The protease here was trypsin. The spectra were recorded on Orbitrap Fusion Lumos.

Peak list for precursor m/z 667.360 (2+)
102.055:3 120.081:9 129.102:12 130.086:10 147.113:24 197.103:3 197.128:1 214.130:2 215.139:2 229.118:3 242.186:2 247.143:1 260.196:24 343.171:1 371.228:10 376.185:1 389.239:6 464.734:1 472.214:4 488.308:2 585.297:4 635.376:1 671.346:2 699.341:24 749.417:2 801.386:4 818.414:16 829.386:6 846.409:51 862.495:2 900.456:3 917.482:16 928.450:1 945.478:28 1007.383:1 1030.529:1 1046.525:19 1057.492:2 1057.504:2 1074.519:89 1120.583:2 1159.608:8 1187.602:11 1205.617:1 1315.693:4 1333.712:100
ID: GREEINFVEIK [very strong, 99%]
Cleavages seen: 9 of 10; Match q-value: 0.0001; Observed mass: 1332.705 Da; Residues the ladder does not order: G1-R2
Ions assigned: 102.06 immonium E | 120.08 immonium F | 129.10 y1-18 | 130.09 y1-17 | 147.11 y1 | 197.10 b2-17 | 214.13 b2 | 229.12 VE internal | 242.19 y2-18 | 247.14 FV internal | 260.20 y2 | 343.17 b3 | 371.23 y3-18 | 376.19 FVE internal | 389.24 y3 | 464.73 b8-17^2 | 472.21 b4 | 488.31 y4 | 585.30 b5 | 635.38 y5 | 671.35 a6 | 699.34 b6 | 749.42 y6 | 818.41 a7 | 829.39 b7-17 | 846.41 b7 | 862.50 y7 | 917.48 a8 | 928.45 b8-17 | 945.48 b8 | 1046.53 a9 | 1057.49 b9-17 | 1074.52 b9 | 1120.58 y9 | 1159.61 a10 | 1187.60 b10 | 1333.71 parent